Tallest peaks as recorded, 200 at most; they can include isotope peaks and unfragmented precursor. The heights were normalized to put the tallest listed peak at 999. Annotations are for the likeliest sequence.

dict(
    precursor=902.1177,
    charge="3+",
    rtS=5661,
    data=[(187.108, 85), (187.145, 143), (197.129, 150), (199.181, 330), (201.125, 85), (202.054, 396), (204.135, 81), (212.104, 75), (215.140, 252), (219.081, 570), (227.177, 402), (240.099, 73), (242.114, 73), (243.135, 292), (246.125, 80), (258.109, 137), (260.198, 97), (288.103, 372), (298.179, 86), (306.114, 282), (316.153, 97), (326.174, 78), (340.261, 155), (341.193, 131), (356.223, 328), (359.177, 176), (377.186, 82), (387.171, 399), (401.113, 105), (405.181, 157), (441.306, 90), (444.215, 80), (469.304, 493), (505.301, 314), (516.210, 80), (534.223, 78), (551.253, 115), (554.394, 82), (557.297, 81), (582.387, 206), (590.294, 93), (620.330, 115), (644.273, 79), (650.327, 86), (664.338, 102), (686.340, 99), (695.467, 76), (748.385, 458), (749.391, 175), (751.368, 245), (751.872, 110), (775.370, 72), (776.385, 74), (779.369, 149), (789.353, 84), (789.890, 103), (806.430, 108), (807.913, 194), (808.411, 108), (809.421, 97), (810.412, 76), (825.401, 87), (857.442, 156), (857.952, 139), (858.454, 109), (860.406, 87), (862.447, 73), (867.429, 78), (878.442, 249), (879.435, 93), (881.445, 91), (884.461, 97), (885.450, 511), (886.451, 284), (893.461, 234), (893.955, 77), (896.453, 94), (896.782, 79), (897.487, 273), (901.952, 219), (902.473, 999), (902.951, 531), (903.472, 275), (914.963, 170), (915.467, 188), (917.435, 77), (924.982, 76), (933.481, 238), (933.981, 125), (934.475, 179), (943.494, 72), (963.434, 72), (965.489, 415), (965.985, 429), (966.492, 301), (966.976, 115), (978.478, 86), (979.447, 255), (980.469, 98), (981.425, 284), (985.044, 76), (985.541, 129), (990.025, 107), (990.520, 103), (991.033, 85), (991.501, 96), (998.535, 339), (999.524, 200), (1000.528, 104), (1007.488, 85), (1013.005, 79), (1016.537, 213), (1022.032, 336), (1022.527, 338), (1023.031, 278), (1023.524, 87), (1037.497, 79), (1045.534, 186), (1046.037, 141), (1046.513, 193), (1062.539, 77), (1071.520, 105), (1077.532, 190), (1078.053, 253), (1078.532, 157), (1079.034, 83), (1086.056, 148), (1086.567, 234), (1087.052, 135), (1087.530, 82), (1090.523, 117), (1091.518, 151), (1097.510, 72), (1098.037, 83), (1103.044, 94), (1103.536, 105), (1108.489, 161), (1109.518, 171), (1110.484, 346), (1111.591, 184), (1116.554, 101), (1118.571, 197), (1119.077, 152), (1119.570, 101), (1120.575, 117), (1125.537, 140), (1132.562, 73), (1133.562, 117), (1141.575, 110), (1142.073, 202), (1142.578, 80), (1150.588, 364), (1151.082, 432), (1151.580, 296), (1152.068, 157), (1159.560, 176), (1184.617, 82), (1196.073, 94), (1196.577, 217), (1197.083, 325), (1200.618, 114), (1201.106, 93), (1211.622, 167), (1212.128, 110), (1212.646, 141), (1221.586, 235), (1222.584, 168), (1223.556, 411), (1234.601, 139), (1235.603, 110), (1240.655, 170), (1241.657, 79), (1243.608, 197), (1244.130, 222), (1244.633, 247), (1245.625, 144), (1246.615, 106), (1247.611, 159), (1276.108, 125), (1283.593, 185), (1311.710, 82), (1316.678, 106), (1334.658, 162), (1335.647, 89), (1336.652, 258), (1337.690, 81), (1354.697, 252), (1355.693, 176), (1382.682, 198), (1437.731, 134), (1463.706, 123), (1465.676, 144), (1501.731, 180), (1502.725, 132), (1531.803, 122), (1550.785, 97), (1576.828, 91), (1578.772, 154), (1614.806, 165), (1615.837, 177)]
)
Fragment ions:
ion	m/z
y2	260.198
y5	505.301
y6	620.330
y8	748.385
y9	885.450
y10	998.535
y11	1111.591
y12	1240.655
y13	1354.697
y14	1501.731
y14++	751.368
y15	1614.806
y15++	807.913
y16++	857.442
y17++	914.963
y18++	965.489
y19++	1022.032
y20++	1086.056
y21++	1150.588
y23++	1243.608
b2	219.081
b3	306.114
b4	405.181
b5	534.223
b7	775.370
b10	1090.523
b18++	1007.488
y9-H2O	867.429
y13-NH3	1337.690
y14-CH4SO	1437.731
y18-CH4SO++	933.481
y19-CH4SO++	990.025
y19-H2O++	1013.005
y20-NH3++	1077.532
y21-H2O++	1141.575
y21-NH3++	1142.073
y23-CH4SO++	1211.622
y23-H2O++	1234.601
b3-CH4SO	242.114
b3-H2O	288.103
b4-H2O	387.171
b5-H2O	516.210
b6-H2O	644.273
b20-H2O++	1091.518
a4	377.186
parent-NH3+++	896.453
int(SVE)	316.153
y8 iso1	749.391
y14++ iso1	751.872
y15++ iso1	808.411
y9 iso1	886.451
parent-NH3+++ iso1	896.782
y17++ iso1	915.467
y18-CH4SO++ iso1	933.981
y18-CH4SO++ iso2	934.475
y18++ iso1	965.985
y18++ iso2	966.492
y19-CH4SO++ iso1	990.520
y19++ iso1	1022.527
y19++ iso2	1023.031
y20++ iso1	1086.567
y21-NH3++ iso1	1142.578
y21++ iso1	1151.082
y21++ iso2	1151.580
y23-CH4SO++ iso1	1212.128
y12 iso1	1241.657
y13 iso1	1355.693
y14 iso1	1502.725
Peptide: AM[Oxidation]SVEQLTDVLM[Oxidation]NEILHGADGTSIK
Confidence: very strong
Chemical formula: C113H190N30O42S2
Monoisotopic mass: 2703.3095 Da
Precursor error: +8.0 ppm
Explained intensity: 40%
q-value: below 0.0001
Residues the ladder does not order: A1-M2, G21-S23, I24-K25
Probably co-isolated: IILEIIEGM[Oxidation]C[Carbamidomethyl]YLHGK (2+, m/z 902.97): y2 204.135, b2 227.177, b3 340.261, y3 341.193, b4 469.304, b5 582.387, y8 981.425, y10 1223.556, y11 1336.652, y12 1465.676, y13 1578.772

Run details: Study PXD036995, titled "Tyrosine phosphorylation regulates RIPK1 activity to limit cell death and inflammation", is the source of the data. Sample source (organism): Homo sapiens. The sample: strain: HEK293T; material: cells; genotype: overexpression of Flag-tagged human RIPK1; treatment: anti-Flag pull-down of Flag-RIPK1; extract: anti-Flag immunoprecipitate, in-gel tryptic digest. The peptides come from proteins digested with trypsin. Spectra from Orbitrap Fusion, fragmentation method HCD.